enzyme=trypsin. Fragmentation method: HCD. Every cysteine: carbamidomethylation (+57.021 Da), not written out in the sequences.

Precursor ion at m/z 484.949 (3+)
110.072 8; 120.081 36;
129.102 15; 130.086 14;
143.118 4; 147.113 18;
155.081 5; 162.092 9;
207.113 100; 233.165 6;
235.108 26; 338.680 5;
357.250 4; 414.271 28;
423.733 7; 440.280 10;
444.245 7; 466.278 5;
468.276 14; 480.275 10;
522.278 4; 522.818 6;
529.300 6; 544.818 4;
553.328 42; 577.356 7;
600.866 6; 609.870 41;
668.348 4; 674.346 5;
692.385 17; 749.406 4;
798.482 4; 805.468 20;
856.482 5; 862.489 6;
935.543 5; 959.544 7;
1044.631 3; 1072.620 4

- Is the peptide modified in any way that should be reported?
  Yes, it has deamidation on N9.

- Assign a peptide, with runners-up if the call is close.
  SFLGIHRLN(+0.98)GPLK, probability 99%

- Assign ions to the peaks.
  207.113 (a2); 553.328 (y10²⁺); 609.870 (y11²⁺); 120.081 (F immonium); 414.271 (y4); 235.108 (b2); 147.113 (y1); 129.102 (y1-H2O); 468.276 (y8²⁺); 130.086 (y1-NH3); 110.072 (H immonium); 529.300 (y5); 935.543 (y8); 155.081 (int. GP); 357.250 (y3); 522.278 (int. HRLN(+0.98)); 798.482 (y7); 544.818 (y10-NH3²⁺)